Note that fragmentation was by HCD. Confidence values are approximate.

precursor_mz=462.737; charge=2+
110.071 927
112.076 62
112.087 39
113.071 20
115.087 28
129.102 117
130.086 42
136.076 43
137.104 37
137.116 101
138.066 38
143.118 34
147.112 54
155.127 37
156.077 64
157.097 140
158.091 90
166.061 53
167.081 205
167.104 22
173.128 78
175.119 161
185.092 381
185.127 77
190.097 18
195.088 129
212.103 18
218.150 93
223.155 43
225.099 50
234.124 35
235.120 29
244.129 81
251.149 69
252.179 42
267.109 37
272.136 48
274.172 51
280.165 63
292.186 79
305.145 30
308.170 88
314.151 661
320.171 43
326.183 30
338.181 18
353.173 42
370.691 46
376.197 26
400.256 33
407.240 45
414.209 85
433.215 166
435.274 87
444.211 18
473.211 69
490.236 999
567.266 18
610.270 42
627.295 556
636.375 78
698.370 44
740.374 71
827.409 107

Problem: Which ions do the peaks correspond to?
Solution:
y1 175.12
y4 376.20
y5 433.22
y6 490.24
y7 627.30
y7++ 314.15
y8 740.37
y8++ 370.69
y9 827.41
y9++ 414.21
b2 185.09
y1-NH3 158.09
y3-NH3 272.14
y6-NH3 473.21
y7-NH3 610.27
y7-H2O++ 305.15
b2-H2O 167.08
b3-H2O 280.17
a2 157.10
internal HG 195.09
internal IH-CO 223.16
internal IH 251.15
internal IHG 308.17
internal SIH-H2O 320.17
internal SIH 338.18
imm. H 110.07
imm. R-NH3 112.09

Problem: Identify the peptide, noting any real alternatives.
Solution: PSIHGGSGGR
Estimated confidence: very high, 99%

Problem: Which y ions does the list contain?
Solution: y1, y4, y5, y6, y7, y8 and y9.

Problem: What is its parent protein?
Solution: Keratin, type I cytoskeletal 19 (KRT19, P08727), residues 34 to 43.